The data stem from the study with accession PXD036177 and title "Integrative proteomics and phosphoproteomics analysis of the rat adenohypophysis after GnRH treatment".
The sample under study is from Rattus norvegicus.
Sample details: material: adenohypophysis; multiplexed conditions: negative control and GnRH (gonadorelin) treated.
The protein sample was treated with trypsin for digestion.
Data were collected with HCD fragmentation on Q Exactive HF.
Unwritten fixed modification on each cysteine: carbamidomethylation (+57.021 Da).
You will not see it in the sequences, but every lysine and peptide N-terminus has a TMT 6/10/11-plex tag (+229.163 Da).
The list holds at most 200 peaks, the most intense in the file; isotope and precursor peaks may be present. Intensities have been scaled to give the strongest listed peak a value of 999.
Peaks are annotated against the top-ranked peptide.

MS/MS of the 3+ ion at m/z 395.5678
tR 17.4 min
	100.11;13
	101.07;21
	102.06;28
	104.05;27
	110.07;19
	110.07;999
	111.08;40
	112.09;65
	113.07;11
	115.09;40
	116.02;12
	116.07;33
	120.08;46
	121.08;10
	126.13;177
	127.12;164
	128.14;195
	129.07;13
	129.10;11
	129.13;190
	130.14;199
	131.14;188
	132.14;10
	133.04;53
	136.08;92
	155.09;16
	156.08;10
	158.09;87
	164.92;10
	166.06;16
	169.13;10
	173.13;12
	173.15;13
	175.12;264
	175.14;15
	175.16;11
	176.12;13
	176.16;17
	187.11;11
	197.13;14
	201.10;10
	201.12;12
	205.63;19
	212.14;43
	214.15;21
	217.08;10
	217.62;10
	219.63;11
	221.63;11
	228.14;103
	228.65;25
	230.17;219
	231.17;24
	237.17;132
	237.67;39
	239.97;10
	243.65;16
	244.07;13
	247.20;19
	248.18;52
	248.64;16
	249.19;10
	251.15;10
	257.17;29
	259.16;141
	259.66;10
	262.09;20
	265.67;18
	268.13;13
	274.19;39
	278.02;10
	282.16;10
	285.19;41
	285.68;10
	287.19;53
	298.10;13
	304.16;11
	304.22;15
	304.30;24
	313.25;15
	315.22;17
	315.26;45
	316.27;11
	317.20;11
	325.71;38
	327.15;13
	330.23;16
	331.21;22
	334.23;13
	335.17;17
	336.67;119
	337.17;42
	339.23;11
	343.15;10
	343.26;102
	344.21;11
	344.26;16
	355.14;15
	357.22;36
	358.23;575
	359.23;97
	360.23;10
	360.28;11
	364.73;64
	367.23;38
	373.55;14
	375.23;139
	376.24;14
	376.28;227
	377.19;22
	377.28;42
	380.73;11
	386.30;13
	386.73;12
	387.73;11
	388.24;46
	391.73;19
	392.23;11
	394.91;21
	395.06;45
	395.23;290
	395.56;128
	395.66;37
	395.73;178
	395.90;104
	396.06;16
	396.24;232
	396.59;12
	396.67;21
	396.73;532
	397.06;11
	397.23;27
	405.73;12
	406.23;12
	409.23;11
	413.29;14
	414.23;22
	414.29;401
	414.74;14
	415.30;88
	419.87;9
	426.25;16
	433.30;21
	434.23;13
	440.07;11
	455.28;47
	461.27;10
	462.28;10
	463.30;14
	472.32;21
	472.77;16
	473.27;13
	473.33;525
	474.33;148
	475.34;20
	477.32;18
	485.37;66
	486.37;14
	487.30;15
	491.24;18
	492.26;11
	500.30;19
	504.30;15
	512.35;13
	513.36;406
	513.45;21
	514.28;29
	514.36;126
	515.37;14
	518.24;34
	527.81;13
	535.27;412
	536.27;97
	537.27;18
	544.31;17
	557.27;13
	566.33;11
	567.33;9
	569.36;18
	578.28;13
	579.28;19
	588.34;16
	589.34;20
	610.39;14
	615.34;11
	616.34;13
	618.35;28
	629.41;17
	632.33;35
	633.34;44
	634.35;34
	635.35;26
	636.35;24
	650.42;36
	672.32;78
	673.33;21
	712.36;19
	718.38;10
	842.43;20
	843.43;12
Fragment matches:
m/z 175.12: y1 +R
m/z 274.19: y2 +V
m/z 375.23: y3 +T
m/z 535.27: y4 +C
m/z 268.13: y4 2+
m/z 672.32: y5 +H
m/z 336.67: y5 2+
m/z 842.43: y7 +AV
m/z 343.26: b1 +I
m/z 414.29: b2 +A
m/z 513.36: b3 +V
m/z 650.42: b4 +H
m/z 325.71: b4 2+
m/z 405.73: b5 2+ +C
m/z 158.09: y1-NH3
m/z 357.22: y3-H2O
m/z 518.24: y4-NH3
m/z 377.19: y6-H2O 2+
m/z 315.26: a1
m/z 485.37: a3
m/z 395.56: parent 3+
m/z 173.13: int TV-CO
m/z 201.12: int TV
m/z 244.07: int CT-H2O
m/z 262.09: int CT
m/z 298.10: int HC
m/z 110.07: imm(H)
m/z 112.09: imm(R-NH3)
m/z 133.04: imm(C(cam))
m/z 230.17: whole tag
m/z 126.13: reporter ion
m/z 127.12: reporter ion
m/z 128.14: reporter ion
m/z 129.13: reporter ion
m/z 130.14: reporter ion
m/z 131.14: reporter ion
m/z 111.08: imm(H) isotope
m/z 132.14: reporter ion isotope
m/z 176.12: y1 isotope
m/z 231.17: whole tag isotope
m/z 316.27: a1 isotope
m/z 337.17: y5 2+ isotope
m/z 344.26: b1 isotope
m/z 376.24: y3 isotope
m/z 395.90: parent 3+ isotope
m/z 406.23: b5 2+ isotope
m/z 415.30: b2 isotope
m/z 486.37: a3 isotope
m/z 514.36: b3 isotope
m/z 515.37: b3 2nd isotope
m/z 536.27: y4 isotope
m/z 537.27: y4 2nd isotope
m/z 673.33: y5 isotope
m/z 843.43: y7 isotope
Proposed sequence: IAVHCTVR, 0.90
Precursor error: +9.9 ppm; Cleavages seen: 7 of 7; Order taken from the database: none